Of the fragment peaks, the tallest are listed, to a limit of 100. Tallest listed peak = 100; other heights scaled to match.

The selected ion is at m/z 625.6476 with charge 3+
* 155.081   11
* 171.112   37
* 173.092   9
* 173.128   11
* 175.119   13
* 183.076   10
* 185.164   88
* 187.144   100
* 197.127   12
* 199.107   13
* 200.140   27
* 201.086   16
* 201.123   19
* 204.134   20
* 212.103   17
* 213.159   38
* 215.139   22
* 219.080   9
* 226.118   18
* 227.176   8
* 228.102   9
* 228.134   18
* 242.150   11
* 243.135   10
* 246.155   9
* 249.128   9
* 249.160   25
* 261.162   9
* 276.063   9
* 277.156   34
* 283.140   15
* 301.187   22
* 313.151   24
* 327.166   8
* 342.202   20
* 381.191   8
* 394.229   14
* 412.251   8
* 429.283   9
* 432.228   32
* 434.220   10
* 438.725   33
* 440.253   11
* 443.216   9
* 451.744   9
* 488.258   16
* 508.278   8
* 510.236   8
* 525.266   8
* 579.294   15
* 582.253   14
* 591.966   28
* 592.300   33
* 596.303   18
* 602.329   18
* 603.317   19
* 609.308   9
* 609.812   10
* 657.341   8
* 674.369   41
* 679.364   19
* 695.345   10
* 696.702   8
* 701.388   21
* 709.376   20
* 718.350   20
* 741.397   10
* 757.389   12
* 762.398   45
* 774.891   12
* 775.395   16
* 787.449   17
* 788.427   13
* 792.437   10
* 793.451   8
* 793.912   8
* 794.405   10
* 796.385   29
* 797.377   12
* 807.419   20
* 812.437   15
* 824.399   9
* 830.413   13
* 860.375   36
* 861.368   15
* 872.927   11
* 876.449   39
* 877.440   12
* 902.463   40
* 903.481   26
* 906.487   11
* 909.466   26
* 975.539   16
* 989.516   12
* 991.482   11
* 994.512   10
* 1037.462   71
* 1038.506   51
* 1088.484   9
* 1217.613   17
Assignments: 301.19 y3, 429.28 y4, 674.37 y6, 787.45 y7, 394.23 y7 2+, 902.46 y8, 451.74 y8 2+, 508.28 y9 2+, 1217.61 y11, 609.31 y11 2+, 718.35 y13 2+, 774.89 y14 2+, 591.97 y16 3+, 199.11 b2, 327.17 b3, 440.25 b4, 860.38 b8, 1088.48 b10, 412.25 y4-NH3, 657.34 y6-NH3, 830.41 y15-NH3 2+, 171.11 a2, 592.30 y16 3+ iso1, 609.81 y11 2+ iso1, 775.40 y14 2+ iso1
Candidate: TPQISMSDIDLNMKGPK
Confidence: secure, 99%
Competing matches: none
Monoisotopic mass: 1873.9278 Da
Intensity explained: 24%
Backbone bonds with an ion: 11 of 16
Precursor neutral mass: 1873.921 Da
Order not shown by the fragments: S5-M6, S7-D8, N12-M13, G15-K17

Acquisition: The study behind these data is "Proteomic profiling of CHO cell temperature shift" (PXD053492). Sampled organism(s): Cricetulus griseus. Conditions of this sample: strain: CHO-K1 (monoclonal antibody producing); material: cells; medium: SFM-II; treatment: 37 °C (no shift). The proteins underwent trypsin digestion. Fragmentation was carried out by HCD, with Orbitrap Eclipse as the instrument.